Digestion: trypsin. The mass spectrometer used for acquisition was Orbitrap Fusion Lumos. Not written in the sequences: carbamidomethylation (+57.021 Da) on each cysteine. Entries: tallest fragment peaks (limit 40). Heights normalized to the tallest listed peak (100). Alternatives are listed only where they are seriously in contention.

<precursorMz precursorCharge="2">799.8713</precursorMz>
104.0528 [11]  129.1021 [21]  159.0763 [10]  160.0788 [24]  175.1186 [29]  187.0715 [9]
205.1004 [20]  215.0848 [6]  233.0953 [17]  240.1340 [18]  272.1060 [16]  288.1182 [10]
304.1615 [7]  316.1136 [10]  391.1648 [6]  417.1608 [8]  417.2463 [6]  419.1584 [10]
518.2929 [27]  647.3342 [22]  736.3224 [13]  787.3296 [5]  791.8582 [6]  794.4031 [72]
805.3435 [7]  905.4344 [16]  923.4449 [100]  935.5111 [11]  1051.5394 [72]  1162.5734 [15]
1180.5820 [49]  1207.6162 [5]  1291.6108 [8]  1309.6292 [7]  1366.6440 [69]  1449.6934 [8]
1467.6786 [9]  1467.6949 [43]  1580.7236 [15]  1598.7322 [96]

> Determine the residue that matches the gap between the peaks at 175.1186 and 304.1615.
Gap 129.0429: glutamate (E), residue mass 129.0426.

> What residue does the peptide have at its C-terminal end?
R = arginine.

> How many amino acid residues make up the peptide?
Number of residues: 13.

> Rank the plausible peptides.
MTGEEKEFETIER (0.99)

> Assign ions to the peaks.
104.0528: imm(M) | 159.0763: internal TG | 175.1186: y_1 | 187.0715: internal GE | 205.1004: a_2 | 215.0848: b_2-H2O | 233.0953: b_2 | 272.1060: b_3-H2O | 288.1182: internal TGE | 304.1615: y_2 | 316.1136: internal GEE | 391.1648: a_4 | 417.1608: internal TGEE | 417.2463: y_3 | 419.1584: b_4 | 518.2929: y_4 | 647.3342: y_5 | 787.3296: b_7-H2O | 794.4031: y_6 | 805.3435: b_7 | 905.4344: y_7-H2O | 923.4449: y_7 | 1051.5394: y_8 | 1162.5734: y_9-H2O | 1180.5820: y_9 | 1291.6108: y_10-H2O | 1309.6292: y_10 | 1366.6440: y_11 | 1449.6934: y_12-H2O | 1467.6949: y_12 | 1598.7322: precursor

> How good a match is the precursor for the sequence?
m/z (calc) = 799.8720; error = -0.8 ppm.

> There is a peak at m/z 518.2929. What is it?
The ion y_4 accounts for m/z 518.2929: the last 4 residues (TIER), charge 1+.

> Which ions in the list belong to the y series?
y1, y2, y3, y4, y5, y6, y7, y8, y9, y10, y11 and y12.